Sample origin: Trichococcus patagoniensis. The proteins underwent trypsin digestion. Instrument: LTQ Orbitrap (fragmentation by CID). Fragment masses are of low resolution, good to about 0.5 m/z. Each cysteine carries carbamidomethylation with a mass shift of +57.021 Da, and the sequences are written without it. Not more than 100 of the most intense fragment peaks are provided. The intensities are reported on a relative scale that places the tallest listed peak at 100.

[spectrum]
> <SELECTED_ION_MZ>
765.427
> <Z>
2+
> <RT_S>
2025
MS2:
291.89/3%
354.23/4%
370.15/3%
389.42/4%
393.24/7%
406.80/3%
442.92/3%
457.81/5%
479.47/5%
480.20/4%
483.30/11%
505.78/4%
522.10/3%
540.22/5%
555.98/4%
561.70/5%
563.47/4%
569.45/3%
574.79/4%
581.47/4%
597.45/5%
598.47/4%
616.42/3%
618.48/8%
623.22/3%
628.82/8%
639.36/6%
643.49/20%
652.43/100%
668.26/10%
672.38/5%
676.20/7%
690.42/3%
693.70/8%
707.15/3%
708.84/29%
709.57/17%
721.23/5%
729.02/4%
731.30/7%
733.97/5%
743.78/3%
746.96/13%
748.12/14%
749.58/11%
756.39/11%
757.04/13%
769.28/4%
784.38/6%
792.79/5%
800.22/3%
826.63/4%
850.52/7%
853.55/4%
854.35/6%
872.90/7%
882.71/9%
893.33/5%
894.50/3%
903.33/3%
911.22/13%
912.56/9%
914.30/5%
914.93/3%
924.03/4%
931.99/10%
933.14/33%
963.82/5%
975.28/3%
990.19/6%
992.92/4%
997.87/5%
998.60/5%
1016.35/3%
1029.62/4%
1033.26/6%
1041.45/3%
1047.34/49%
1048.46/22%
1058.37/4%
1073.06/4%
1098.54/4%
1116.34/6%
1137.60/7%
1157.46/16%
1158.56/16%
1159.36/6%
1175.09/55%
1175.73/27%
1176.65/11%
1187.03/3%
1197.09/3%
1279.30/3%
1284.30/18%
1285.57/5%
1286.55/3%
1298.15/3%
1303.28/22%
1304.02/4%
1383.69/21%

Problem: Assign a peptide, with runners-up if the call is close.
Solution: ILKQDYTAGFFVK - almost certain, 99%

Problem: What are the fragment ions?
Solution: {"483.30": "b4", "522.10": "y4-H2O", "540.22": "y4", "652.43": "y11++", "668.26": "y6", "708.84": "y12++", "756.39": "precursor-H2O++", "757.04": "precursor-NH3++", "769.28": "y7", "914.30": "y8-H2O", "933.14": "b8", "990.19": "b9", "1047.34": "y9", "1048.46": "y9 iso1", "1157.46": "y10-H2O", "1175.09": "y10", "1284.30": "b11", "1303.28": "y11", "1383.69": "b12"}

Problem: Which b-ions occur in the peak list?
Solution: b4, b8, b9, b11 and b12.

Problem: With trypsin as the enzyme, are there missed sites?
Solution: Yes; the enzyme missed 1, after K3.

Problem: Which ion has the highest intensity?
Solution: That's y11++ at m/z 652.43, in other words the last 11 residues (KQDYTAGFFVK), charge 2+.

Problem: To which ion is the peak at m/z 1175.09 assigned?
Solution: Ion y10 is the peak at m/z 1175.09: the last 10 residues (QDYTAGFFVK), charge 1+.